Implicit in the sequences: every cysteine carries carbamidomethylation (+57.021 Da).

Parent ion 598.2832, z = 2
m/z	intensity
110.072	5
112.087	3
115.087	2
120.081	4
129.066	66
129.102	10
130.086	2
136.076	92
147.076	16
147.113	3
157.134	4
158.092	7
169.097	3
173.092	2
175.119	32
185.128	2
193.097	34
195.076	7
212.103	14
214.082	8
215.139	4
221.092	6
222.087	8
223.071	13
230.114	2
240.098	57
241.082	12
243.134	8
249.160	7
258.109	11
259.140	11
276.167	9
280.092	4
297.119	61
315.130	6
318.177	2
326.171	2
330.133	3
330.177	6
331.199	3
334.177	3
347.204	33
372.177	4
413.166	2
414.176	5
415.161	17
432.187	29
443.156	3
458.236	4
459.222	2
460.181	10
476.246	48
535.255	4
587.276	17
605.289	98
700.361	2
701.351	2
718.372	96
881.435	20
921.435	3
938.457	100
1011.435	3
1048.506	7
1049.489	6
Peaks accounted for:
175.119 y1
276.167 y2
347.204 y3
476.246 y4
605.289 y5
718.372 y6
881.435 y7
938.457 y8
258.109 b2
315.130 b3
158.092 y1-NH3
259.140 y2-NH3
330.177 y3-NH3
458.236 y4-H2O
459.222 y4-NH3
587.276 y5-H2O
700.361 y6-H2O
701.351 y6-NH3
921.435 y8-NH3
1048.506 y9-H2O
1049.489 y9-NH3
240.098 b2-H2O
241.082 b2-NH3
297.119 b3-H2O
460.181 b4-H2O
230.114 a2
173.092 internal AT
193.097 internal GY-CO
215.139 internal IE-CO
221.092 internal GY
243.134 internal IE
334.177 internal GYI
372.177 internal IEE
112.087 imm(R-NH3)
136.076 imm(Y)
Likeliest peptide: EQGYIEEATR, 99%
Chemical formula: C50H78N14O20; Calculated monoisotopic mass: 1194.5517 Da; Cleavages seen: 8 of 9; Neutral mass: 1194.552 Da; Order not fixed by the main ion series: E1-Q2

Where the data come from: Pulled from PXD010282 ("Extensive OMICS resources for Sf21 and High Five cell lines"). The study covers Spodoptera frugiperda and Trichoplusia ni. The sample: strain: Sf21; material: cells; extract: tryptic peptides, high pH reversed-phase prefractionated; method: MaxQuant Andromeda peak list, HCD FTMS. Peptides were generated by digestion with trypsin. Fragment m/z values are singly charged equivalents where a charge could be assigned, and as recorded otherwise.